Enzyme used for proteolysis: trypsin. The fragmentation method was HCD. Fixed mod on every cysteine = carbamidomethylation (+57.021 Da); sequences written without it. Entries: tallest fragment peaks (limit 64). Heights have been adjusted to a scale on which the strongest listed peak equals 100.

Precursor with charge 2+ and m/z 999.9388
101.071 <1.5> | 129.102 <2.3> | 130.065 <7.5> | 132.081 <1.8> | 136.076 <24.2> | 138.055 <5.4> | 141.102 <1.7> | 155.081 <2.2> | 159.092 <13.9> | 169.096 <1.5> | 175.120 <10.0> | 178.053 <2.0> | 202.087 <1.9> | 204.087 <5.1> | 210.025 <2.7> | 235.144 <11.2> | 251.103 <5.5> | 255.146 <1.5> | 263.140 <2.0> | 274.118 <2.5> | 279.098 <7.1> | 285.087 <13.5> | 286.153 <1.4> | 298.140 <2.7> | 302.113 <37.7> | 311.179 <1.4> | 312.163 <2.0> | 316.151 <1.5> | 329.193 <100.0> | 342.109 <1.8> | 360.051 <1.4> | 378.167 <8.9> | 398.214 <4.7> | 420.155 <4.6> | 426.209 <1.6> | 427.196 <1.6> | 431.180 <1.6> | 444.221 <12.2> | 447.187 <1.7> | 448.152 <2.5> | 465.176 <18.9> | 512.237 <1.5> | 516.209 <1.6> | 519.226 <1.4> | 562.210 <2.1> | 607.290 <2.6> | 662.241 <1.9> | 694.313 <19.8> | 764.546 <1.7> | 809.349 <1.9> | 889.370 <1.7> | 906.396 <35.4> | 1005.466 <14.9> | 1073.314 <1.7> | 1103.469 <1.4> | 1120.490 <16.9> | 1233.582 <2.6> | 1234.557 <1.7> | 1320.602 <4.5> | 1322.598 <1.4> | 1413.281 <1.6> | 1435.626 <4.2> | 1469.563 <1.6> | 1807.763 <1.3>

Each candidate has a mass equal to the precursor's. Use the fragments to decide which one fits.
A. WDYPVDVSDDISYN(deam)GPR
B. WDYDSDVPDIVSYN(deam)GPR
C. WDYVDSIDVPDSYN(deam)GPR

Candidate C, WDYVDSIDVPDSYN(deam)GPR. The b and y ion matches total 8 for A, 7 for B and 14 for C.

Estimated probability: 99%
Fragment assignments:
y1 +R: 175.120
y3 +GP: 329.193
y4 +N(deam): 444.221
y5 +Y: 607.290
y6 +S: 694.313
y7 +D: 809.349
y8 +P: 906.396
y9 +V: 1005.466
y10 +D: 1120.490
y11 +I: 1233.582
y12 +S: 1320.602
y13 +D: 1435.626
b2 +WD: 302.113
b3 +Y: 465.176
y2-NH3: 255.146
y3-NH3: 312.163
y4-H2O: 426.209
y4-NH3: 427.196
y8-NH3: 889.370
y10-NH3: 1103.469
b16-NH3: 1807.763
a2: 274.118
internal GP: 155.081
internal YV-CO: 235.144
internal SY: 251.103
internal YV: 263.140
internal DY: 279.098
internal DSI-H2O: 298.140
internal DSI: 316.151
internal DYV: 378.167
internal DSID: 431.180
imm(Y): 136.076
imm(W): 159.092